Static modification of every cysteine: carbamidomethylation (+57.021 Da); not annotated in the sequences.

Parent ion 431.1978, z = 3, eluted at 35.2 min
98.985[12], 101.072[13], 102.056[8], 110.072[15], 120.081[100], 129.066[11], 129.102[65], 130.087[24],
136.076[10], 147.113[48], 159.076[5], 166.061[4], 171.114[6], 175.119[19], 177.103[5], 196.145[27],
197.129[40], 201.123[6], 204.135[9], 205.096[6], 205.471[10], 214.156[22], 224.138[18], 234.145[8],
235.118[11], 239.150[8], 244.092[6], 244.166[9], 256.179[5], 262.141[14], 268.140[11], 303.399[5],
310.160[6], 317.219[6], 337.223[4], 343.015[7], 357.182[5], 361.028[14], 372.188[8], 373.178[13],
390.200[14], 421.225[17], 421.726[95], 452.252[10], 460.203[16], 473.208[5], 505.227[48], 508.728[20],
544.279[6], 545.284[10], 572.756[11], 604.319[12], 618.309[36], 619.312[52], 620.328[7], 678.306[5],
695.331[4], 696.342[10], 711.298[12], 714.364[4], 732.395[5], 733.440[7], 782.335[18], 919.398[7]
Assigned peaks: 147.11 is y1+, 234.15 is y2+, 711.30 is y6+, 782.34 is y7+, 919.40 is y8+, 460.20 is y8++, 508.73 is y9++, 572.76 is y11++, 205.10 is b2+, 129.10 is y1-H2O+, 130.09 is y1-NH3+, 177.10 is a2+, 110.07 is Imm-H, 120.08 is Imm-F
Best hit: FGAPHASE(me)SCSK
Estimated probability: 85%
Chemical formula: C54H82N16O19S
Mass error: +4.1 ppm
Intensity explained: 34%
Protein match: Serine/threonine-protein phosphatase 6 regulatory subunit 2 (PPP6R2, O75170)
Protein positions: 656-667
Taxon: Homo sapiens
Order taken from the database: S7-C10

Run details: The sample was obtained from Homo sapiens. Sample details: material: cells; extract: anti-Flag immunoprecipitation. The peptides result from digestion with trypsin. Fragmentation was carried out by HCD, with Q Exactive HF as the instrument.